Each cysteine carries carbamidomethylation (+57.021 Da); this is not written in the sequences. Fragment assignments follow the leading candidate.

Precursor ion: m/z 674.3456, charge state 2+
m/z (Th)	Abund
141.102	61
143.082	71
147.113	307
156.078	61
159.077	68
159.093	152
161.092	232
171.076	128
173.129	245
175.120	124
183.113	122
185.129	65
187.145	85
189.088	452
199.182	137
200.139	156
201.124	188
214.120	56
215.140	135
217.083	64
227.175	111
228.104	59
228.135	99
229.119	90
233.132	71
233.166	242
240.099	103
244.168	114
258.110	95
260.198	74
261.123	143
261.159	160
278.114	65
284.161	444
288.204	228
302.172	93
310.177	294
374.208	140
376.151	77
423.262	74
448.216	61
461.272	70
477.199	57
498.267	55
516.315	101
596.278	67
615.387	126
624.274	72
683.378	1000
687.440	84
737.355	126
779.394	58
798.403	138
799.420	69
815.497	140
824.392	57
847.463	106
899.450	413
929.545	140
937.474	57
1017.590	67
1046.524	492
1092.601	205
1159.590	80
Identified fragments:
y1: 147.113
y2: 310.177
y3: 423.262
y5: 683.378
y6: 798.403
y7: 899.450
y8: 1046.524
b2: 189.088
b3: 302.172
b2-H2O: 171.076
b3-H2O: 284.161
a2: 161.092
internal SI-CO: 173.129
internal SI-H2O: 183.113
internal SI: 201.124
internal TD: 217.083
internal IF-CO: 233.166
internal PY: 261.123
internal IF: 261.159
internal PYI: 374.208
internal DPY: 376.151
internal TDPY: 477.199
Peptide matches:
1. TSIFTDPYIYK (firm)
Theoretical neutral mass: 1346.6758 Da; Error: +0.6 ppm; Intensity explained: 58%; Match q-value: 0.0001; Order not shown by the fragments: T1-S2, P7-Y8

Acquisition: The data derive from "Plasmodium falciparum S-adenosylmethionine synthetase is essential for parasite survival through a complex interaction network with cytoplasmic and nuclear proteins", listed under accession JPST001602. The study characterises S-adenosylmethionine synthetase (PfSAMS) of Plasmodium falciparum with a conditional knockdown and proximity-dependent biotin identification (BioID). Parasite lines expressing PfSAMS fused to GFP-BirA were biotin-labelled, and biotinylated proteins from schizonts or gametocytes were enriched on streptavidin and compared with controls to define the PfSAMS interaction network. Recorded for this sample: organism: Plasmodium falciparum; strain: NF54; extract: streptavidin pull-down of biotinylated proteins; method: nanoLC-MS/MS Orbitrap Exploris 480 DDA positive mode. Proteolytic enzyme: trypsin. Ion dissociation was performed by HCD.